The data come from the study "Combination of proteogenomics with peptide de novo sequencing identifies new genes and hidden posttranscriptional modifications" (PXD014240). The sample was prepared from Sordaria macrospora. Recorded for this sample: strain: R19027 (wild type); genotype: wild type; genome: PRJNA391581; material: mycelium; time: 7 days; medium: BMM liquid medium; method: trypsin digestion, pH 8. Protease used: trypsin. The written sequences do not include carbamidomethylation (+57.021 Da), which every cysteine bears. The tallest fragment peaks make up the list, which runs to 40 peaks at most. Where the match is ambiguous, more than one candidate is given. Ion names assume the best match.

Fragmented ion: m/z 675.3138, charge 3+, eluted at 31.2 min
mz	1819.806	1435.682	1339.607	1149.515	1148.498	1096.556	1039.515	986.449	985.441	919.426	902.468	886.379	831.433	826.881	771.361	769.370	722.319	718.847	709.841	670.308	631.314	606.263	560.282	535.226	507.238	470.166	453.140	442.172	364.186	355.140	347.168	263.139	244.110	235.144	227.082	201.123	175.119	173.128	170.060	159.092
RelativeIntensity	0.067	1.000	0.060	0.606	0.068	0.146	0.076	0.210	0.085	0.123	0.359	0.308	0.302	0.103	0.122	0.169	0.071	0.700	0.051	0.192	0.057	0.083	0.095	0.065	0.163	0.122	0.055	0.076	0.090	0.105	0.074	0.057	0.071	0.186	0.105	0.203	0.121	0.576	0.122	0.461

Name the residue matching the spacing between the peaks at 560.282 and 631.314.
Observed difference: 71.032. Matching residue: alanine (A). Residue mass: 71.037.

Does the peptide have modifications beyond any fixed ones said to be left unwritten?
Modifications to report: none.

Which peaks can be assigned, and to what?
175.119 -> y1 +R | 347.168 -> y3 +GD | 560.282 -> y5 +NV | 631.314 -> y6 +A | 831.433 -> y8 +IS | 902.468 -> y9 +A | 1039.515 -> y10 +H | 1096.556 -> y11 +G | 718.847 -> y15²⁺ | 769.370 -> y16²⁺ +T | 826.881 -> y17²⁺ +D | 919.426 -> y19²⁺ +GQ | 244.110 -> b2 +WG | 709.841 -> y15-H2O²⁺ | 1819.806 -> y19-H2O | 355.140 -> b3-NH3 | 470.166 -> b4-NH3 | 173.128 -> internal IS-CO | 201.123 -> internal IS | 535.226 -> internal PGGEGH | 159.092 -> imm W

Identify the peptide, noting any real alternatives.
{"WGQDTPGGEGHAISANVGDR": "99%"}

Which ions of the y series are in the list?
y1, y3, y5, y6, y8, y9, y10, y11, y15, y16, y17 and y19.

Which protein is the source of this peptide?
beta-glucosidase (SMACR_03290, A0A8S9A298), residues 262 to 281.

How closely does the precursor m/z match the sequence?
Calculated m/z: 675.3121; error: +2.6 ppm.